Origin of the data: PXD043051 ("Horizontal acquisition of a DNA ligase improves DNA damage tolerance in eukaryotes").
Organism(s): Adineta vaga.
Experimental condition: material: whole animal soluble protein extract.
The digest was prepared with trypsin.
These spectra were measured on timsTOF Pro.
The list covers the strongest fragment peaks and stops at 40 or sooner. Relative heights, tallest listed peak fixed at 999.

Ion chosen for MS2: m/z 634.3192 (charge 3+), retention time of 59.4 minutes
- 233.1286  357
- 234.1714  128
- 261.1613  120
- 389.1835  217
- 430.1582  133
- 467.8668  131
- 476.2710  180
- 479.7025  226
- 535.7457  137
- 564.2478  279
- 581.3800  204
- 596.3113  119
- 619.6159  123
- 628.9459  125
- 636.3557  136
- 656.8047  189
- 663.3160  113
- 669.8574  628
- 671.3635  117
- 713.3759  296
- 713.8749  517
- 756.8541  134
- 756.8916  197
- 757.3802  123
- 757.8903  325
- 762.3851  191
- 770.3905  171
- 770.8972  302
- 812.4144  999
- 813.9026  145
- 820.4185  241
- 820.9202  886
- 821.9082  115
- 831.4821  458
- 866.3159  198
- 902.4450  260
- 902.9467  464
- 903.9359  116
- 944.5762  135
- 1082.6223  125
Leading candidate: PYQSSPC[+57.0215]HIELILSEK (toss-up, 50%); PYQSSPC[+57.0215]HIEIILSEK (toss-up, 50%)
The I/L forms fit the peaks equally well.
Precursor neutral mass: 1899.936 Da
Matched peaks (best match): 476.2710: y4, 831.4821: y7, 944.5762: y8, 669.8574: y11++, 713.3759: y12++, 756.8916: y13++, 820.9202: y14++, 902.4450: y15++, 389.1835: b3, 535.7457: b9++, 656.8047: b11++, 812.4144: y14-NH3++, 233.1286: a2, 902.9467: y15++ isotope